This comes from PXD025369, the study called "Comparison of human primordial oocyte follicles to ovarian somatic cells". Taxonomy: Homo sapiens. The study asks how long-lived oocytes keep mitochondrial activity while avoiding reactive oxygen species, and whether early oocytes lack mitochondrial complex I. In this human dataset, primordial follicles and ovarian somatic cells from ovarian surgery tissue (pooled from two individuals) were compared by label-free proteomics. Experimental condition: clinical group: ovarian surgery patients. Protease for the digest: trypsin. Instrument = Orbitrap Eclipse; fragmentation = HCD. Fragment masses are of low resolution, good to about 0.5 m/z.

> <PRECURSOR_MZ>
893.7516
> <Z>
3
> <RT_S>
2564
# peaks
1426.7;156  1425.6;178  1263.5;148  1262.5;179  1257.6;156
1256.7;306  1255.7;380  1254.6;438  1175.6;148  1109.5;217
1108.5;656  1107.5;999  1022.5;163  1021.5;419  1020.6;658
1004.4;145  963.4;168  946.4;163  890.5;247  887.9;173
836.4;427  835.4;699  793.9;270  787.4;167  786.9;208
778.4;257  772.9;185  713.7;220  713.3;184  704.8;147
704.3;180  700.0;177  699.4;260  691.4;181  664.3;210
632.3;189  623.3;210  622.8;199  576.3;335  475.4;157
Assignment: APGARGPGPEGGGGGSYFSGQGSDTGASLK - 99%
Mods: none
Theoretical neutral mass: 2678.2321 Da
Error: +0.3 ppm
Explained intensity: 78%
Bonds covered: 14 of 29
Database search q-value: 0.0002
Source protein: Transcription factor JunB (JUNB, P17275)
Protein positions: 52-81
Fragment assignments: y5 at 475.4; y6 at 576.3; y7 at 691.4; y8 at 778.4; y9 at 835.4; y10 at 963.4; y11 at 1020.6; y12 at 1107.5; y13 at 1254.6; b8 at 664.3; b10 at 890.5; b12 at 1004.4; b15 at 1175.6; b16 at 1262.5; b16²⁺ at 632.3; b17 at 1425.6; b17²⁺ at 713.7; b18²⁺ at 786.9; y10-NH3 at 946.4; b16-H2O²⁺ at 622.8; b17-H2O²⁺ at 704.3; p-H2O³⁺ at 887.9; y9 M+1 at 836.4; y11 M+1 at 1021.5; y12 M+1 at 1108.5; y13 M+1 at 1255.7; b16 M+1 at 1263.5; b17 M+1 at 1426.7